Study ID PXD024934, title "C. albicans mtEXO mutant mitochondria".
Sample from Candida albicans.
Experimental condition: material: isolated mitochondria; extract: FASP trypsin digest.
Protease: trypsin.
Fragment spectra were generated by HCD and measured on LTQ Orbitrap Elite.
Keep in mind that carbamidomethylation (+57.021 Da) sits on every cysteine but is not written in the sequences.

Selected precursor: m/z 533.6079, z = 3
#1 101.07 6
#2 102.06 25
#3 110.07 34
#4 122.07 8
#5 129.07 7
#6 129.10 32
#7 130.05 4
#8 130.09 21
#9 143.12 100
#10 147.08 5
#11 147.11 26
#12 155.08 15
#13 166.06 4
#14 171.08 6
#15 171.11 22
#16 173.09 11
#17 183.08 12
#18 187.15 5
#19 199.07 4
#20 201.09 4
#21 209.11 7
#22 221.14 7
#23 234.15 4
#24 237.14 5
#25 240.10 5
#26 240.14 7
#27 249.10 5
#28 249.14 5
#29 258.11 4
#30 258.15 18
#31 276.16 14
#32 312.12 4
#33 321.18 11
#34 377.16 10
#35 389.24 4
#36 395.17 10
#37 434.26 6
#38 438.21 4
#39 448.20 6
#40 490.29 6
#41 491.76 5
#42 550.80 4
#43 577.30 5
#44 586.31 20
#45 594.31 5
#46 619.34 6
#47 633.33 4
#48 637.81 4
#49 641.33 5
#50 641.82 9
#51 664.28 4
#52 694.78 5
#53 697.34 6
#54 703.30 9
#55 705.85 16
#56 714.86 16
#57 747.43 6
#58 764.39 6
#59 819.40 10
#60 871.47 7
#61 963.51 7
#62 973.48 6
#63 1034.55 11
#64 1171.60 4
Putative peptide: AVEQHATDKETIEK
Posterior probability: 0.99
Chemical formula: C67H111N19O26
Calculated monoisotopic mass: 1597.7948 Da
Share of listed intensity explained: 72%
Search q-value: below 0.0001
Protein: Slk19p (KER1, Q5ADT0)
Residues the ladder does not order: E3-Q4, T7-D8
Assignments: 147.11 y(1), 276.16 y(2), 389.24 y(3), 490.29 y(4), 619.34 y(5), 747.43 y(6), 963.51 y(8), 1034.55 y(9), 1171.60 y(10), 586.31 y(10)++, 714.86 y(12)++, 764.39 y(13)++, 171.11 b(2), 129.10 y(1)-H2O, 130.09 y(1)-NH3, 258.15 y(2)-H2O, 237.14 y(4)-NH3++, 577.30 y(10)-H2O++, 641.33 y(11)-H2O++, 641.82 y(11)-NH3++, 705.85 y(12)-H2O++, 143.12 a(2), 155.08 internal AT-H2O, 173.09 internal AT, 209.11 internal HA, 240.10 internal EQ-H2O, 258.11 internal EQ, 377.16 internal EQH-H2O, 395.17 internal EQH, 101.07 imm. Q, 102.06 imm. E, 110.07 imm. H